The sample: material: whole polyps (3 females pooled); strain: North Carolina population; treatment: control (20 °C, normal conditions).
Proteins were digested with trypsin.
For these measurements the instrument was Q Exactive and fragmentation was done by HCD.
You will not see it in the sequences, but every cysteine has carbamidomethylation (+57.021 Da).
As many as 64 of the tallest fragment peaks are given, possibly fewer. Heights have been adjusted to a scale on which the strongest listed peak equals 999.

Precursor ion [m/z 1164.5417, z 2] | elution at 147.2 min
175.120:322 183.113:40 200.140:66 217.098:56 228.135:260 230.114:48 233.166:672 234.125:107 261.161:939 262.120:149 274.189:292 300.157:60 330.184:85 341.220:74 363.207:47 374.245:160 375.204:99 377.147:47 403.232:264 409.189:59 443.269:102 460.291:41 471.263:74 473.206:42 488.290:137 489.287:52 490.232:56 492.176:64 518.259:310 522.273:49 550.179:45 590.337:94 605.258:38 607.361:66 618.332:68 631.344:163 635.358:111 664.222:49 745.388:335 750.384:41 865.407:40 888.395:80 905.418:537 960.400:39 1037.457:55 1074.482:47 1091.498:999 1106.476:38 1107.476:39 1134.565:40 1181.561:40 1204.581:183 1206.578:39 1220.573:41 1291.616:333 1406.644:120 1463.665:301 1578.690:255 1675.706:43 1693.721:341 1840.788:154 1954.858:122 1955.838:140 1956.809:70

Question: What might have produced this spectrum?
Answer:
  FLLNFDDGDSIWCNLDEVR, 99%

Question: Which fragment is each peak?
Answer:
y1: 175.120
internal-LN-CO: 200.140
internal-LN: 228.135
a2: 233.166
internal-NF-CO: 234.125
b2: 261.161
internal-NF: 262.120
y2: 274.189
internal-LLN: 341.220
b3: 374.245
internal-LNF: 375.204
internal-NFD: 377.147
y3: 403.232
a4: 460.291
b4-NH3: 471.263
b4: 488.290
internal-LNFD: 490.232
internal-NFDD: 492.176
y4: 518.259
a5: 607.361
b5-NH3: 618.332
y5: 631.344
b5: 635.358
y6: 745.388
b6: 750.384
b7: 865.407
y7-NH3: 888.395
y7: 905.418
b9: 1037.457
y8: 1091.498
b10-H2O: 1106.476
b10-NH3: 1107.476
y9: 1204.581
y10: 1291.616
y11: 1406.644
y12: 1463.665
y13: 1578.690
y14-H2O: 1675.706
y14: 1693.721
y15: 1840.788

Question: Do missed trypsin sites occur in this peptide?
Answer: There are none.